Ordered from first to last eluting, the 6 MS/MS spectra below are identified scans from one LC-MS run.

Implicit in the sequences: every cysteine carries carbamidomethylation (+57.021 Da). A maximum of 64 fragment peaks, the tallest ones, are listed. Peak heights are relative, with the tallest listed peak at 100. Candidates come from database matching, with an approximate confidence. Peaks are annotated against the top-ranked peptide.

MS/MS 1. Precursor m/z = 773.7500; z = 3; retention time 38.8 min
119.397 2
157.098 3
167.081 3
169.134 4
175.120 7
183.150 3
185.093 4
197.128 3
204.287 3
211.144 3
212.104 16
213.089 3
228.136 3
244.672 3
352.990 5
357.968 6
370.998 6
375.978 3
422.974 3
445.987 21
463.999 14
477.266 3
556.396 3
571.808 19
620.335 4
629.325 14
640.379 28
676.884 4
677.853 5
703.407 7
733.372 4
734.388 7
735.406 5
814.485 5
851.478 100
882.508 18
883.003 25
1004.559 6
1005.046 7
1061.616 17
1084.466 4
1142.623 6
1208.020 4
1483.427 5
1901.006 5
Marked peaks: y1 +R 175.120, y6 640.379, y8 +PN 851.478, y10 +PL 1061.616, y16^2 882.508, b2 +DP 213.089, b11^2 629.325, b12^2 +P 677.853, b13^2 +L 734.388, a2 185.093, int PV-CO 169.134, int PL-CO 183.150, int PV 197.128, int PL 211.144, int PN 212.104, int VQ 228.136, y16^2+i 883.003
Match: DPVQDHRPLAQPLPNPSAPLR as its M+1 isotope
Match confidence: probable, 90%
Not ruled out: -
Modified residues: none | Residues whose order the peaks leave open: D1-P2, V3-D5, H6-Q11, P14-N15, P16-L20

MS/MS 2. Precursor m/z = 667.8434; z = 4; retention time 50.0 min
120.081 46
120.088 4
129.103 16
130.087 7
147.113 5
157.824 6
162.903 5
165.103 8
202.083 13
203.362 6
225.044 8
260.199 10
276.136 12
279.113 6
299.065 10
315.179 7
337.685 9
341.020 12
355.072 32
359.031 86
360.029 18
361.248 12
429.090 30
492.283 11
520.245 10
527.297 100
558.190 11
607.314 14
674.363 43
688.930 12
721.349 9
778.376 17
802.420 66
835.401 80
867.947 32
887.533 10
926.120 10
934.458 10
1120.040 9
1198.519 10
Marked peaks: y1 +K 147.113, y2 +L 260.199, y3 +T 361.248, y4 +M 492.283, y5 +D 607.314, y6 +N 721.349, y7 +G 778.376, y8 +G 835.401, y9 +V 934.458, b5 527.297, b6 +F 674.363, b6^2 337.685, b7 +Q 802.420, b15^2 867.947, y1-H2O 129.103, y1-NH3 130.087, int SN 202.083, int FQ 276.136, int KFED 520.245, imm(F) 120.081
Match: ARGLEFQISNVKFEDVGGNDMTLK
Match confidence: confident, 99%
Not ruled out: -
Modified residues: none | Precursor error: +4.4 ppm | Residues whose order the peaks leave open: A1-E5, I8-D15

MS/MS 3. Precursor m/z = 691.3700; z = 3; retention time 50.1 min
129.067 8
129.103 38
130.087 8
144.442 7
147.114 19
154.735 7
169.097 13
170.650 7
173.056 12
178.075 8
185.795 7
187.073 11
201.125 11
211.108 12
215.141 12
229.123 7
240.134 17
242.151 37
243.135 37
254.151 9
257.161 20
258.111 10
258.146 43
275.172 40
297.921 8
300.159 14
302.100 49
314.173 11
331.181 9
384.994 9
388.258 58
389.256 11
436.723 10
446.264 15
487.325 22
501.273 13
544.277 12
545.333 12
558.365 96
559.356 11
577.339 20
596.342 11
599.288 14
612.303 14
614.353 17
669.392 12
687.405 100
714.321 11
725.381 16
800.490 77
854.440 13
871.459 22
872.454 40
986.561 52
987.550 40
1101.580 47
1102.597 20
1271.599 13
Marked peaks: y1 +K 147.114, y2 +Q 275.172, y3 +L 388.258, y4 +V 487.325, y5 +A 558.365, y6 +E 687.405, y7 +I 800.490, y9 +GE 986.561, y10 +D 1101.580, b2^2 +KK 129.103, b4 +ED 501.273, b5 +L 614.353, b7 +QE 871.459, y1-NH3 130.087, y2-H2O 257.161, y2-NH3 258.146, y6-H2O 669.392, b5-H2O 596.342, b6-NH3 725.381, b7-NH3 854.440, int DG 173.056, int GE 187.073, int EI-CO 215.141, int LQ 242.151, int EI 243.135, int QE 258.111, int GEI 300.159, int DGE 302.100, int IEA 314.173
Match: KKEDLQEVDGEIEAVLQK as its M+1 isotope
Match confidence: probable, 90%
Not ruled out: -
Modified residues: none | Residues whose order the peaks leave open: E3-D4, Q6-E7, G10-E11

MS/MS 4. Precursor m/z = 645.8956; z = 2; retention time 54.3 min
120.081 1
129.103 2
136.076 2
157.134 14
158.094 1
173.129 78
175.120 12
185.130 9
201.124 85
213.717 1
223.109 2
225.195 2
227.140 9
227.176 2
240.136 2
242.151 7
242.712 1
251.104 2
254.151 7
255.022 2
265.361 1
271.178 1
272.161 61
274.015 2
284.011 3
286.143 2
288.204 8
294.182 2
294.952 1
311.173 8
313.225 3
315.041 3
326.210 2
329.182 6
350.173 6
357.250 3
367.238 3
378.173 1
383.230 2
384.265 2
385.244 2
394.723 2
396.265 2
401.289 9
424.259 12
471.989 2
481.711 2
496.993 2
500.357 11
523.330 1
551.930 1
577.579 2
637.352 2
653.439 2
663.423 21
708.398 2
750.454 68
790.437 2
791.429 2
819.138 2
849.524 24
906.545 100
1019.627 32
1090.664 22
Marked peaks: y1 +R 175.120, y2 +L 288.204, y3 +I 401.289, y4 +V 500.357, y5 +Y 663.423, y6 +S 750.454, y7 +V 849.524, y8 +G 906.545, y9 +L 1019.627, y10 +A 1090.664, b2 +SL 201.124, b3 +A 272.161, b4 +L 385.244, b8 791.429, y1-NH3 158.094, y2-NH3 271.178, y3-NH3 384.265, b3-H2O 254.151, b4-H2O 367.238, b5-H2O 424.259, b6-H2O 523.330, a2 173.129, a4 357.250, int LA-CO 157.134, int LA 185.130, int SY-CO 223.109, int IL 227.176, int ALG 242.151, int SY 251.104, int VSY 350.173, imm(Y) 136.076
Match: SLALGVSYVILR
Match confidence: confident, 99%
Not ruled out: -
Modified residues: none | Precursor error: +4.6 ppm | Residues whose order the peaks leave open: S1-L2

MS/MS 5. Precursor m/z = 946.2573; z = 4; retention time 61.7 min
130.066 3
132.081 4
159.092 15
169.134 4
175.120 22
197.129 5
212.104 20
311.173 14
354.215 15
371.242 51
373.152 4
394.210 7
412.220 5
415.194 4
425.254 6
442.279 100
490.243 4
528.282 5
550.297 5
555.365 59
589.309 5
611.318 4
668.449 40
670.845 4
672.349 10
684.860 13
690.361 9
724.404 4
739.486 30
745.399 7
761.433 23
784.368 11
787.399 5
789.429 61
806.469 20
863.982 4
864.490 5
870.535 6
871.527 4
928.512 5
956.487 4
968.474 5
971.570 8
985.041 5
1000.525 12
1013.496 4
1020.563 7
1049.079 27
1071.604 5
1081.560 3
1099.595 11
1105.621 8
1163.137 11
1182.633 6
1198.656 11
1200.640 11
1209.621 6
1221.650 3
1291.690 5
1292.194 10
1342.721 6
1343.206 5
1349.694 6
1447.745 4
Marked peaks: y1 +R 175.120, y3 +PV 371.242, y4 +A 442.279, y5 +L 555.365, y6 +I 668.449, y7 +A 739.486, y8 +M 870.535, y9 +T 971.570, y14^2 806.469, y15^2 +D 863.982, y16^2 +E 928.512, y17^2 +L 985.041, y18^2 +A 1020.563, y19^2 +G 1049.079, y20^2 +I 1105.621, y21^2 +D 1163.137, y22^2 +A 1198.656, y23^2 +W 1291.690, b4 490.243, b5 +V 589.309, b6 +T 690.361, b7 +V 789.429, b9 +PN 1000.525, b10 +V 1099.595, b10^2 550.297, b11 +T 1200.640, b24^2 1349.694, y3-NH3 354.215, y4-NH3 425.254, b6-H2O 672.349, b11-H2O 1182.633, b12-H2O^2 684.860, b26-H2O^2 1447.745, a7 761.433, a10 1071.604, int VP-CO 169.134, int VP 197.129, int PN 212.104, int VPN 311.173, int WAD 373.152, int TVPN 412.220, int REE 415.194, int IREE 528.282, imm(W) 159.092, y15^2+i 864.490, y23^2+i 1292.194
Match: REGFVTVPNVTWADIGALEDIREELTMAILAPVR
Match confidence: confident, 99%
Not ruled out: -
Modified residues: none | Precursor error: +3.4 ppm | Residues whose order the peaks leave open: R1-F4, P8-N9, I21-E24, P32-V33

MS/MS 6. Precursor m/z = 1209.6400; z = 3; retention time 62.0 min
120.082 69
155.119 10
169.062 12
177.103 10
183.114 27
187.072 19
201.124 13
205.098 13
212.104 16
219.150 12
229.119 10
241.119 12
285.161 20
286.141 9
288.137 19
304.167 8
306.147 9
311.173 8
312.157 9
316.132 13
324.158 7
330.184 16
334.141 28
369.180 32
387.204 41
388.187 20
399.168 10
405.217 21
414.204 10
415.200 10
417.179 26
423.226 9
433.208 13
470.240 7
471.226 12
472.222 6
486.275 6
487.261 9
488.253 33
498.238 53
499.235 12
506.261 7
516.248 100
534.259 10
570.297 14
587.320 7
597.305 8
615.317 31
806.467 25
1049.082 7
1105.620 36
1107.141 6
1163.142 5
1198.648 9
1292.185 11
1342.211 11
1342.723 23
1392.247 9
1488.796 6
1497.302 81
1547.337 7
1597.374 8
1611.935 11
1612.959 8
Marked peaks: y12 1342.723, y14 +IR 1611.935, y14^2 806.467, y19^2 1049.082, y20^2 +I 1105.620, y21^2 +D 1163.142, y22^2 +A 1198.648, y24^2 +TW 1342.211, y27^2 +PNV 1497.302, y29^2 +TV 1597.374, b2 +EG 187.072, b3 +F 334.141, b4 +V 433.208, b5 +T 534.259, y27-NH3^2 1488.796, b2-H2O 169.062, b3-H2O 316.132, b4-H2O 415.200, b5-H2O 516.248, b6-H2O 615.317, a3 306.147, a4 405.217, a5 506.261, int GF-CO 177.103, int VT-H2O 183.114, int VT 201.124, int GF 205.098, int PN 212.104, int DI 229.119, int DIG 286.141, int TW 288.137, int GFV 304.167, int VPN 311.173, int VTW 387.204, imm(F) 120.082
Match: EGFVTVPNVTWADIGALEDIREELTMAILAPVR as its M+1 isotope
Match confidence: probable, 90%
Not ruled out: -
Modified residues: none | Residues whose order the peaks leave open: E1-G2, P7-V9, T10-W11, G15-D19, I20-R21, E22-R33

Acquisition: Sampled organism(s): Homo sapiens. Digestion of the proteins employed trypsin. Precursor fragmentation: HCD.